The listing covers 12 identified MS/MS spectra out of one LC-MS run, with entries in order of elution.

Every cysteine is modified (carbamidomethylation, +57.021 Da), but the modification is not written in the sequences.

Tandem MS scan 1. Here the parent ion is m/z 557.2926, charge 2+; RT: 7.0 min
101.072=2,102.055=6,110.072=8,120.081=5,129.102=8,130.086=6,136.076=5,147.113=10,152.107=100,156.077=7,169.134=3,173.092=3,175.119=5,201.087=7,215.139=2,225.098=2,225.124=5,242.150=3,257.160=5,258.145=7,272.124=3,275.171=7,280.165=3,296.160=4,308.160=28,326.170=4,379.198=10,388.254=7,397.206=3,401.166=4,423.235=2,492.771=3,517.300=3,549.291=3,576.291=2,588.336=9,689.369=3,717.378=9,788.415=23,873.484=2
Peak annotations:
147.113 → y1 +K
275.171 → y2 +Q
388.254 → y3 +L
517.300 → y4 +E
588.336 → y5 +A
717.378 → y6 +E
788.415 → y7 +A
492.771 → y8++ +K[+68.0262]
326.170 → b2 +EK[+68.0262]
397.206 → b3 +A
129.102 → y1-H2O
130.086 → y1-NH3
257.160 → y2-H2O
258.145 → y2-NH3
308.160 → b2-H2O
379.198 → b3-H2O
102.055 → a1
173.092 → internal AE-CO
201.087 → internal AE
242.150 → internal LQ
272.124 → internal AEA
401.166 → internal AEAE
101.072 → imm Q
Peptide call: EK[+68.0262]AEAELQK
Confidence: confident, 99%
Formula: C48H80N12O18
Explained intensity: 51%
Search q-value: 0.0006
Taxon: Escherichia coli
Order taken from the database: none

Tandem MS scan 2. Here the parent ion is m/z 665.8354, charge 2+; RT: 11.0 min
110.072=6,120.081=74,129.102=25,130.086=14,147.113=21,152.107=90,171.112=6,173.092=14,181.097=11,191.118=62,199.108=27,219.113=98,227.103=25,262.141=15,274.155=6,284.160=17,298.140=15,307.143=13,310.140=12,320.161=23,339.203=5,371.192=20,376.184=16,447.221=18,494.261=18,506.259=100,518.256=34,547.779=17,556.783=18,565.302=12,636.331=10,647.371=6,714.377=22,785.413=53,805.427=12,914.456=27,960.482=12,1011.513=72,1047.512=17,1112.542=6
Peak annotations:
147.113 → y1 +K
262.141 → y2 +D
376.184 → y3 +N
447.221 → y4 +A
518.256 → y5 +A
714.377 → y6 +K[+68.0262]
785.413 → y7 +A
914.456 → y8 +E
1011.513 → y9 +P
506.259 → y9++
556.783 → y10++ +T
219.113 → b2 +FA
320.161 → b3 +T
129.102 → y1-H2O
130.086 → y1-NH3
547.779 → y10-H2O++
191.118 → a2
171.112 → internal TP-CO
173.092 → internal AT
181.097 → internal TP-H2O
199.108 → internal TP
227.103 → internal PE
298.140 → internal PEA
339.203 → internal AK[+68.0262]A
494.261 → internal PEAK[+68.0262]
565.302 → internal PEAK[+68.0262]A
636.331 → internal PEAK[+68.0262]AA
120.081 → imm F
Peptide call: FATPEAK[+68.0262]AANDK
Confidence: confident, 99%
Formula: C59H91N15O20
Explained intensity: 80%
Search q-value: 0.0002
Order taken from the database: F1-A2

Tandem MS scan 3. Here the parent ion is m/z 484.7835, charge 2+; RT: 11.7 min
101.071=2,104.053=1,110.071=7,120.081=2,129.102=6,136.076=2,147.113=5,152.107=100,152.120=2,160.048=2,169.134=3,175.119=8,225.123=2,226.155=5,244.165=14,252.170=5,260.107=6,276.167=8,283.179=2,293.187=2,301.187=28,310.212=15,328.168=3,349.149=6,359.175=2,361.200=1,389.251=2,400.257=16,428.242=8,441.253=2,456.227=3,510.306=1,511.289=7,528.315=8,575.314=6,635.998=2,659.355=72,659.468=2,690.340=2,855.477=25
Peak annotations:
147.113 → y1 +K
244.165 → y2 +P
301.187 → y3 +G
400.257 → y4 +V
528.315 → y5 +Q
659.355 → y6 +M
855.477 → y7 +K[+68.0262]
428.242 → y7++
310.212 → b2 +LK[+68.0262]
441.253 → b3 +M
129.102 → y1-H2O
226.155 → y2-H2O
283.179 → y3-H2O
511.289 → y5-NH3
293.187 → b2-NH3
260.107 → internal MQ
328.168 → internal K[+68.0262]M
359.175 → internal MQV
456.227 → internal K[+68.0262]MQ
101.071 → imm Q
104.053 → imm M
Peptide call: LK[+68.0262]MQVGPK
Confidence: confident, 99%
Formula: C44H77N11O11S
Explained intensity: 59%
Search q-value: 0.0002
Taxon: Escherichia coli
Order taken from the database: none

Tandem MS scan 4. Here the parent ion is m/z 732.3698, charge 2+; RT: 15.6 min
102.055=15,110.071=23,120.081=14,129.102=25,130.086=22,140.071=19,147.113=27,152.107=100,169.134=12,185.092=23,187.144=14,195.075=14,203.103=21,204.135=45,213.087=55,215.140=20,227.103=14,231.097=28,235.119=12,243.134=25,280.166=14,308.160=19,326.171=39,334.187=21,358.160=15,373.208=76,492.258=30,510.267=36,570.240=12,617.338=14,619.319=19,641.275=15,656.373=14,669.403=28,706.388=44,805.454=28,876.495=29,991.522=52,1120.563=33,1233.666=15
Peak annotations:
147.113 → y1 +K
373.208 → y3 +PE
510.267 → y4 +H
706.388 → y5 +K[+68.0262]
805.454 → y6 +V
876.495 → y7 +A
991.522 → y8 +D
1120.563 → y9 +E
231.097 → b2 +ET
129.102 → y1-H2O
130.086 → y1-NH3
492.258 → y4-H2O
213.087 → b2-H2O
326.171 → b3-H2O
570.240 → b5-H2O
641.275 → b6-H2O
102.055 → a1
203.103 → a2
187.144 → internal TL-CO
215.140 → internal TL
227.103 → internal PE
235.119 → internal HP
243.134 → internal LE
334.187 → internal K[+68.0262]H
358.160 → internal LED
110.071 → imm H
Peptide call: ETLEDAVK[+68.0262]HPEK
Confidence: confident, 99%
Formula: C64H102N16O23
Explained intensity: 68%
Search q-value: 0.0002
Taxon: Escherichia coli
Order taken from the database: E1-T2, P10-E11

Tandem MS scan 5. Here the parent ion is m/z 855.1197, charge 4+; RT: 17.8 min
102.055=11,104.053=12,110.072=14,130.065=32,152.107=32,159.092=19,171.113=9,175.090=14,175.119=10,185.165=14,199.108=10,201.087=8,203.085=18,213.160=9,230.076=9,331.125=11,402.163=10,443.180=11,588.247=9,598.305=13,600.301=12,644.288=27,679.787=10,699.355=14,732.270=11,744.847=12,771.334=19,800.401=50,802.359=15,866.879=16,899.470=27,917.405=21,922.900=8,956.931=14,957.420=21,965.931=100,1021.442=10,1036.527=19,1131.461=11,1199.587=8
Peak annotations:
175.119 → y1 +R
598.305 → y5
699.355 → y6 +T
800.401 → y7 +T
899.470 → y8 +V
1036.527 → y9 +H
1199.587 → y10 +Y
600.301 → y10++
744.847 → y13++ +SSD
802.359 → y14++ +D
866.879 → y15++ +E
917.405 → y16++ +T
965.931 → y17++ +P
644.288 → y17+++
203.085 → b2 +MA
771.334 → b6
957.420 → b7 +W
679.787 → b11++
956.931 → y17-H2O++
1021.442 → y18-H2O++
175.090 → a2
171.113 → internal PT-CO
199.108 → internal PT
201.087 → internal AE
230.076 → internal DN
331.125 → internal TDN
402.163 → internal TDNA
443.180 → internal PTED
102.055 → imm E
104.053 → imm M
110.072 → imm H
159.092 → imm W
Peptide call: MAEENK[+68.0262]WTDNAEPTEDSSDYHVTTSQHAR
Confidence: confident, 99%
Formula: C142H209N41O56S
Explained intensity: 82%
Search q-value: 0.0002
Taxon: Escherichia coli
Order taken from the database: M1-A2, E3-K6, T8-A11, S17-D19, S25-A28

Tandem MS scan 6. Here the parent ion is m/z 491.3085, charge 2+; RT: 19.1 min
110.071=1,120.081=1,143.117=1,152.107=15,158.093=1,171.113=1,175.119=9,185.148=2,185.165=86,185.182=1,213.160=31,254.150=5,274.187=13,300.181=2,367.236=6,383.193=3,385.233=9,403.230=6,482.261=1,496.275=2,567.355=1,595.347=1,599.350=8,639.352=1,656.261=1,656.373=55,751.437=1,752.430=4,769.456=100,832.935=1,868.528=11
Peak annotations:
175.119 → y1 +R
274.187 → y2 +V
403.230 → y3 +E
599.350 → y4 +K[+68.0262]
300.181 → y4++
656.373 → y5 +G
769.456 → y6 +L
385.233 → y6++
868.528 → y7 +V
213.160 → b2 +LV
158.093 → y1-NH3
639.352 → y5-NH3
752.430 → y6-NH3
185.165 → a2
143.117 → internal LG-CO
171.113 → internal LG
254.150 → internal GK[+68.0262]
367.236 → internal LGK[+68.0262]
383.193 → internal GK[+68.0262]E
482.261 → internal GK[+68.0262]EV
496.275 → internal LGK[+68.0262]E
Peptide call: LVLGK[+68.0262]EVR
Confidence: confident, 99%
Formula: C45H80N12O12
Explained intensity: 93%
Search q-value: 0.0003
Taxon: Escherichia coli
Order taken from the database: none

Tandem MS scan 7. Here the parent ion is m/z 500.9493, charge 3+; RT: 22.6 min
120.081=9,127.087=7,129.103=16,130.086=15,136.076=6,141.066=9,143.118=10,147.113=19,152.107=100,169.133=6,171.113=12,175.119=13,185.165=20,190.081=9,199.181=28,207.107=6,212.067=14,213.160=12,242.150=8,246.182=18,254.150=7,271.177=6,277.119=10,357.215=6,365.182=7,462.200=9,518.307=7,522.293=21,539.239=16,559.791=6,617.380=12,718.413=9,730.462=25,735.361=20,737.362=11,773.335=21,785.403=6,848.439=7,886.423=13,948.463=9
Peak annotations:
175.119 → y1 +R
785.403 → y5
948.463 → y6 +Y
559.791 → y8++ +AV
213.160 → b2 +VL
185.165 → a2
136.076 → imm Y
Peptide call: VLAVAVYNHYK[+68.0262]R
Confidence: fairly confident, 90%
Formula: C71H109N19O17
Explained intensity: 13%
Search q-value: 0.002
Taxon: Escherichia coli
Order taken from the database: V1-L2, A3-V4, A5-V6, N8-K11

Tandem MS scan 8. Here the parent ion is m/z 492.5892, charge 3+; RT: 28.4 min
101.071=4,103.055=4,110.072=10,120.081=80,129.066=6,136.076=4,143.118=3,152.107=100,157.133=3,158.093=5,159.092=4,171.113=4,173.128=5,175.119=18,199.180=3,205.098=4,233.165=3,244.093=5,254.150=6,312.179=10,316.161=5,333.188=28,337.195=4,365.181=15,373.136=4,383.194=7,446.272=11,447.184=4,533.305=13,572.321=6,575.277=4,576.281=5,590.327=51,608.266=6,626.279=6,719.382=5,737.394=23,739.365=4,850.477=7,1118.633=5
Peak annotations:
175.119 → y1 +R
333.188 → y3 +GT
446.272 → y4 +I
533.305 → y5 +S
590.327 → y6 +G
737.394 → y7 +F
850.477 → y8 +L
129.066 → b2 +AG
244.093 → b3 +D
373.136 → b4 +E
626.279 → b6 +GK[+68.0262]
739.365 → b7 +L
158.093 → y1-NH3
316.161 → y3-NH3
572.321 → y6-H2O
719.382 → y7-H2O
608.266 → b6-H2O
101.071 → a2
143.118 → internal IG-CO
171.113 → internal IG
205.098 → internal FG
254.150 → internal GK[+68.0262]
365.181 → internal EGK[+68.0262]-H2O
383.194 → internal EGK[+68.0262]
120.081 → imm F
Peptide call: AGDEGK[+68.0262]LFGSIGTR
Confidence: confident, 99%
Formula: C64H102N18O22
Explained intensity: 66%
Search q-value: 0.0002
Taxon: Escherichia coli
Order taken from the database: A1-G2, G5-K6, G12-T13

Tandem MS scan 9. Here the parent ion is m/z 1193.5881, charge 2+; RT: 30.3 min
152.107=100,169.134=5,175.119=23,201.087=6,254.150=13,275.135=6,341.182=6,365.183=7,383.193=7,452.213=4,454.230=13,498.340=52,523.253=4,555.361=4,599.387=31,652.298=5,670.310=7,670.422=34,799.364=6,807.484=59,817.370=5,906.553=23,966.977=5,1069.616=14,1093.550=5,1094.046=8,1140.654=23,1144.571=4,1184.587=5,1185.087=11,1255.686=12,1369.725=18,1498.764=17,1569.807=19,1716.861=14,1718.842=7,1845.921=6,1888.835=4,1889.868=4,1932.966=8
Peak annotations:
175.119 → y1 +R
498.340 → y4 +PLI
599.387 → y5 +T
670.422 → y6 +A
807.484 → y7 +H
906.553 → y8 +V
1069.616 → y9 +Y
1140.654 → y10 +A
1255.686 → y11 +D
1369.725 → y12 +N
1498.764 → y13 +E
1569.807 → y14 +A
1716.861 → y15 +F
1845.921 → y16 +E
966.977 → y17++ +S
1093.550 → y19++ +GK[+68.0262]
201.087 → b2 +AE
454.230 → b4 +GK[+68.0262]
670.310 → b6 +SE
817.370 → b7 +F
1888.835 → b17
523.253 → b5-H2O
652.298 → b6-H2O
799.364 → b7-H2O
1184.587 → p-H2O++
254.150 → internal GK[+68.0262]
341.182 → internal GK[+68.0262]S
365.183 → internal EGK[+68.0262]-H2O
383.193 → internal EGK[+68.0262]
1094.046 → y19++ isotope
1185.087 → p-H2O++ isotope
Peptide call: AEGK[+68.0262]SEFAENDAYVHATPLIR
Confidence: confident, 99%
Formula: C106H160N28O35
Explained intensity: 76%
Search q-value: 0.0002
Taxon: Escherichia coli
Order taken from the database: A1-E2, G3-K4, P18-I20

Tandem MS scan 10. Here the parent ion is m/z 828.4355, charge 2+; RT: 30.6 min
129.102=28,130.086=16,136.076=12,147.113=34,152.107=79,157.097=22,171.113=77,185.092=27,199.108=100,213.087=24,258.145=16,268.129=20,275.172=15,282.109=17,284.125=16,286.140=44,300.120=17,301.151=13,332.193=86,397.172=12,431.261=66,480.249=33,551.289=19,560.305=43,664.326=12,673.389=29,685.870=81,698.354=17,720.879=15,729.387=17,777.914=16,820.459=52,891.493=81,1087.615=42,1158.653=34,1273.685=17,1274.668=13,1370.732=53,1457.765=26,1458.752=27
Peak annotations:
147.113 → y1 +K
275.172 → y2 +Q
332.193 → y3 +G
431.261 → y4 +V
560.305 → y5 +E
673.389 → y6 +I
820.459 → y7 +F
891.493 → y8 +A
1087.615 → y9 +K[+68.0262]
1158.653 → y10 +A
1273.685 → y11 +D
1370.732 → y12 +P
685.870 → y12++
1457.765 → y13 +S
729.387 → y13++
777.914 → y14++ +P
199.108 → b2 +TP
286.140 → b3 +S
129.102 → y1-H2O
130.086 → y1-NH3
720.879 → y13-NH3++
268.129 → b3-H2O
171.113 → a2
258.145 → a3
157.097 → internal VG
185.092 → internal PS
213.087 → internal PD
282.109 → internal SPD-H2O
284.125 → internal PDA
300.120 → internal SPD
397.172 → internal PSPD
480.249 → internal PDAK[+68.0262]
664.326 → internal PSPDAK[+68.0262]
698.354 → internal PDAK[+68.0262]AF
Peptide call: TPSPDAK[+68.0262]AFIEVGQK
Confidence: confident, 99%
Formula: C75H118N18O24
Explained intensity: 88%
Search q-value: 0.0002
Taxon: Escherichia coli
Order taken from the database: none

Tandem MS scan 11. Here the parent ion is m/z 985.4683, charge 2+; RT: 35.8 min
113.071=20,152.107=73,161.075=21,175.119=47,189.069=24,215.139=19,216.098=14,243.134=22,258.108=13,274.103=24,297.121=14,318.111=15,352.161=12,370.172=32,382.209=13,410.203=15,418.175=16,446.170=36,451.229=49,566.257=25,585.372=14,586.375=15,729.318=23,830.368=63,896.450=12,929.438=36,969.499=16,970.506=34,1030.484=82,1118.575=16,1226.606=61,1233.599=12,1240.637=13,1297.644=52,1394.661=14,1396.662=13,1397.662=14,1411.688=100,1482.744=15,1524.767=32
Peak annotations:
175.119 → y1 +R
451.229 → y3 +FE
566.257 → y4 +D
729.318 → y5 +Y
830.368 → y6 +T
929.438 → y7 +V
1030.484 → y8 +T
1226.606 → y9 +K[+68.0262]
1297.644 → y10 +A
1411.688 → y11 +N
1524.767 → y12 +I
189.069 → b2 +GM
318.111 → b3 +E
446.170 → b5 +GA
1394.661 → y11-NH3
161.075 → a2
418.175 → a5
258.108 → internal EGA
382.209 → internal NAK[+68.0262]
Peptide call: GMEGAINAK[+68.0262]TVTYDFER
Confidence: confident, 99%
Formula: C86H132N22O29S
Explained intensity: 63%
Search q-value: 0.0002
Taxon: Escherichia coli
Order taken from the database: G1-M2, G4-A5, F15-E16

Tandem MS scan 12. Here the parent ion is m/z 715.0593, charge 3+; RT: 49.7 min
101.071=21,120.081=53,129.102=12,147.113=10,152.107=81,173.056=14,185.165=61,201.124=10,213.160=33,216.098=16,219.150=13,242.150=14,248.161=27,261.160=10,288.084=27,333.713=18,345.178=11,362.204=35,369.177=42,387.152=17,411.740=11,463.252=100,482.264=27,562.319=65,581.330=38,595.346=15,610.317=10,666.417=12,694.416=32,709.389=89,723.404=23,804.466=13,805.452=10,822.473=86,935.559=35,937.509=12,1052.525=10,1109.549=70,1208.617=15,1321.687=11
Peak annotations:
147.113 → y1 +K
248.161 → y2 +T
362.204 → y3 +N
463.252 → y4 +T
562.319 → y5 +V
709.389 → y6 +F
937.509 → y8 +DL
1052.525 → y9 +D
1109.549 → y10 +G
1208.617 → y11 +V
213.160 → b2 +VL
581.330 → b5 +GDK[+68.0262]
694.416 → b6 +I
822.473 → b7 +Q
411.740 → b7++
935.559 → b8 +L
129.102 → y1-H2O
345.178 → y3-NH3
804.466 → b7-H2O
805.452 → b7-NH3
185.165 → a2
666.417 → a6
173.056 → internal GD
201.124 → internal VT
216.098 → internal TN
242.150 → internal IQ
261.160 → internal LF
288.084 → internal GDD
369.177 → internal GDK[+68.0262]
387.152 → internal VGDD
482.264 → internal LGDK[+68.0262]
101.071 → imm Q
120.081 → imm F
Peptide call: VLGDK[+68.0262]IQLVGDDLFVTNTK
Confidence: confident, 99%
Formula: C97H159N23O31
Explained intensity: 86%
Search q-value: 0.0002
Taxon: Escherichia coli
Order taken from the database: V1-L2, G3-K5, D12-L13

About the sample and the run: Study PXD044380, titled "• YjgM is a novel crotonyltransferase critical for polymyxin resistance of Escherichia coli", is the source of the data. In terms of species, the sample is from Escherichia coli. Conditions of this sample: material: whole-cell protein; genotype: wild type; extract: crotonyl-lysine peptide enrichment. Proteolysis was carried out with trypsin. MS2 spectra: HCD, acquired on Q Exactive.